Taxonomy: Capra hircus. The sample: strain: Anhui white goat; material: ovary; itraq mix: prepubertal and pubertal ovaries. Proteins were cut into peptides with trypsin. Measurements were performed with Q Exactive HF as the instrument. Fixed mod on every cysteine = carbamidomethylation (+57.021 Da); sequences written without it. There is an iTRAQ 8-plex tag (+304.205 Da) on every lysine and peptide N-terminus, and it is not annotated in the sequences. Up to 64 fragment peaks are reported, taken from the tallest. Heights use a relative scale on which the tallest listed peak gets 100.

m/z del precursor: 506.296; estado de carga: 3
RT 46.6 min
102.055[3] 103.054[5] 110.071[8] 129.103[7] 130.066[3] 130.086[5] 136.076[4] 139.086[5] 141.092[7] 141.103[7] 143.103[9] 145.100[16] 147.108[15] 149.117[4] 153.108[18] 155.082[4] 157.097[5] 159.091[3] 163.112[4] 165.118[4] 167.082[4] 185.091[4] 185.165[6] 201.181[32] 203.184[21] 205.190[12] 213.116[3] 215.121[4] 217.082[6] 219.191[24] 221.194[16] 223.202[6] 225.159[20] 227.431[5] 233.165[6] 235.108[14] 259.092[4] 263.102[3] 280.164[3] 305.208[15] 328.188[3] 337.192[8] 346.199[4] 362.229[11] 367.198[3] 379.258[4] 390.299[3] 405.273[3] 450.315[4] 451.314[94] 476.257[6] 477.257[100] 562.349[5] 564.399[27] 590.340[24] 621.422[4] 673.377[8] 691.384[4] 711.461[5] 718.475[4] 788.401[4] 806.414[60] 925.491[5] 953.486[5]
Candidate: GDLTDFLK (0.99)
Mods: only the fixed ones; Monoisotopic mass: 1515.8758 Da; Intensity explained: 52%; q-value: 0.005; Specificity: one end was not made by the enzyme; Residues whose order the peaks leave open: none
Marked peaks: 235.108 [DF-CO internal]; 263.102 [DF internal]; 305.208 [intact tag]; 362.229 [b1]; 451.314 [y1]; 477.257 [b2]; 562.349 [a3]; 564.399 [y2]; 590.340 [b3]; 673.377 [b4-H2O]; 691.384 [b4]; 711.461 [y3]; 788.401 [b5-H2O]; 806.414 [b5]; 925.491 [a6]; 953.486 [b6]